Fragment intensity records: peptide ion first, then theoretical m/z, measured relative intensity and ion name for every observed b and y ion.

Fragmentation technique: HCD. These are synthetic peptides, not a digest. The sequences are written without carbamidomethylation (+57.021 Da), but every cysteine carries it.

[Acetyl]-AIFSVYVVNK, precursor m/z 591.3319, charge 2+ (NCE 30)
147.113:60 "y1+";227.139:650 "b2+";261.156:330 "y2+"
360.224:270 "y3+";374.207:250 "b3+";459.293:180 "y4+"
461.239:100 "b4+";478.266:170 "y8++";534.808:40 "y9++"
560.308:60 "b5+";622.356:590 "y5+";721.424:410 "y6+"
723.371:70 "b6+";808.456:1000 "y7+";822.440:30 "b7+"
921.508:70 "b8+";955.525:730 "y8+"

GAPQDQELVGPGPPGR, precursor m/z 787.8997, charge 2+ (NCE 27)
226.119:60 "b3+";329.193:10 "y3+";426.246:40 "y4+"
469.204:30 "b5+";483.267:10 "y5+";580.320:110 "y6+"
637.342:350 "y7+";723.870:1000 "y14++";726.305:20 "b7+"
736.410:110 "y8+";839.389:20 "b8+";849.494:70 "y9+"
938.458:50 "b9+";978.537:60 "y10+";995.479:20 "b10+"
1106.595:50 "y11+";1221.622:90 "y12+";1349.681:20 "y13+"

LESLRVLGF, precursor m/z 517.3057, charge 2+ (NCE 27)
166.086:200 "y1+";223.108:210 "y2+";243.134:300 "b2+"
330.166:30 "b3+";336.192:20 "y3+";349.713:30 "b6++"
406.255:10 "b7++";434.766:10 "b8++";591.361:60 "y5+"
599.351:40 "b5+";698.420:90 "b6+";704.445:70 "y6+"
791.477:1000 "y7+";811.504:230 "b7+";868.525:110 "b8+"
920.520:220 "y8+"

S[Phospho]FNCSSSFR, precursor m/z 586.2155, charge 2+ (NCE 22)
175.119:90 "y1+";315.074:90 "b2+";322.187:90 "y2+"
409.219:110 "y3+";429.117:70 "b3+";429.182:340 "y7++"
496.251:270 "y4+";583.283:420 "y5+";589.148:70 "b4+"
743.314:1000 "y6+";857.357:450 "y7+";1004.425:50 "y8+"

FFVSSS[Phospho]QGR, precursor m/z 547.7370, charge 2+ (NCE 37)
175.119:370 "y1+";232.140:100 "y2+";295.144:1000 "b2+"
360.199:240 "y3+";527.197:50 "y4+";701.261:270 "y6+"
800.330:160 "y7+"

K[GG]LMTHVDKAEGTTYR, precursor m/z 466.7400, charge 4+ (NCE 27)
175.119:110 "y1+";220.119:50 "y3++";338.182:240 "y2+"
356.229:50 "b2+";363.192:80 "b5++";380.528:30 "y10+++"
399.193:60 "y7++";412.726:40 "b6++";423.220:110 "b10+++"
426.214:420 "y11+++";439.230:490 "y3+";442.227:70 "b11+++"
459.897:320 "y12+++";463.241:310 "y8++";470.239:70 "b7++"
487.270:90 "b3+";503.577:930 "y13+++";520.754:450 "y9++"
540.278:250 "y4+";541.272:810 "y14+++";569.805:40 "b9++"
570.288:990 "y10++";588.317:100 "b4+";597.299:1000 "y5+"
634.327:70 "b10++";638.818:450 "y11++";689.341:390 "y12++"
726.342:370 "y6+";754.862:530 "y13++";797.379:350 "y7+"
811.404:400 "y14++";925.474:40 "y8+";1040.501:70 "y9+"
1139.569:30 "y10+"

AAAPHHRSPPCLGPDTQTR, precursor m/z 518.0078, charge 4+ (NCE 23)
143.081:29 "b2+";276.167:59 "y2+";359.180:618 "y6++"
387.691:235 "y7++";394.858:294 "b11+++";404.225:59 "y3+"
432.552:59 "b12+++";444.233:29 "y8++";451.560:265 "b13+++"
505.273:147 "y4+";522.253:59 "b15+++";555.935:59 "b16+++"
591.783:1000 "b11++";620.300:206 "y5+";621.301:59 "y11++"
642.983:59 "y17+++";648.325:323 "b12++";666.662:29 "y18+++"
676.836:1000 "b13++";717.353:647 "y6+";774.374:235 "y7+"
782.875:59 "b15++"

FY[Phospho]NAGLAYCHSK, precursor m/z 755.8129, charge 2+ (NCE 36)
147.113:170 "y1+";234.145:310 "y2+";371.204:700 "y3+"
391.105:1000 "b2+";505.148:880 "b3+";531.234:550 "y4+"
576.185:240 "b4+";633.207:60 "b5+";694.298:520 "y5+"
765.335:730 "y6+";878.419:190 "y7+";935.440:770 "y8+"
1006.477:370 "y9+";1120.520:330 "y10+"

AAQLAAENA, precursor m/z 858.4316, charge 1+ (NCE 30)
143.081:150 "b2+";204.098:100 "y2+";271.140:1000 "b3+"
333.140:40 "y3+";384.224:740 "b4+";404.178:70 "y4+"
455.261:680 "b5+";475.215:100 "y5+";526.298:320 "b6+"
588.299:40 "y6+";655.341:160 "b7+";716.357:30 "y7+"
769.384:90 "b8+"

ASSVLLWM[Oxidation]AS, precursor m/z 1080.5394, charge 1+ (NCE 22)
324.122:90 "y3+";345.177:30 "b4+";458.261:180 "b5+"
510.202:1000 "y4+";571.345:470 "b6+";623.286:520 "y5+"
736.370:330 "y6+";757.424:660 "b7+";835.438:50 "y7+"
904.460:720 "b8+";922.470:90 "y8+";975.497:780 "b9+"